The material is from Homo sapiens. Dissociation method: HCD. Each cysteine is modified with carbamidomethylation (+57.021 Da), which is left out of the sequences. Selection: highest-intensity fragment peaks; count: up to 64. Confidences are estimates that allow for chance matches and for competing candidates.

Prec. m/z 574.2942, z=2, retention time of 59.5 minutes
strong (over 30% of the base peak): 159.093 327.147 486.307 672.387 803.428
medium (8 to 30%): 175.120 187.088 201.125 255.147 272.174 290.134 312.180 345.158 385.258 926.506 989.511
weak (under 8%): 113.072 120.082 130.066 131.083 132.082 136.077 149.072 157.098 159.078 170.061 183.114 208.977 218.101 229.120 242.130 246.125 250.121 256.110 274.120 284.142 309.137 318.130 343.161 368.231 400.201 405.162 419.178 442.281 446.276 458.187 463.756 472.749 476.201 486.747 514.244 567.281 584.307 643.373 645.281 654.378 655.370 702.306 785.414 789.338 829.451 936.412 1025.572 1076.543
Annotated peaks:
| m/z | ion |
|---|---|
| 175.12 | y1 |
| 272.17 | y2 |
| 385.26 | y3 |
| 486.31 | y4 |
| 672.39 | y5 |
| 803.43 | y6 |
| 989.51 | y7 |
| 1076.54 | y8 |
| 159.08 | b2 |
| 345.16 | b3 |
| 476.20 | b4 |
| 255.15 | y2-NH3 |
| 368.23 | y3-NH3 |
| 654.38 | y5-H2O |
| 785.41 | y6-H2O |
| 486.75 | y7-NH3++ |
| 327.15 | b3-H2O |
| 458.19 | b4-H2O |
| 131.08 | a2 |
| 246.13 | int SW-CO |
| 256.11 | int SW-H2O |
| 274.12 | int SW |
| 290.13 | int WM-CO |
| 318.13 | int WM |
| 405.16 | int SWM |
| 419.18 | int MWT |
| 159.09 | imm(W) |
Best match: ASWMWTLPR
Est. probability: 99%
Mods: none | Theoretical neutral mass: 1146.5644 Da | Cleavages seen: 8 of 8 | Protein match: Protein KRBA1 (KRBA1, A5PL33) | Protein positions: 851-859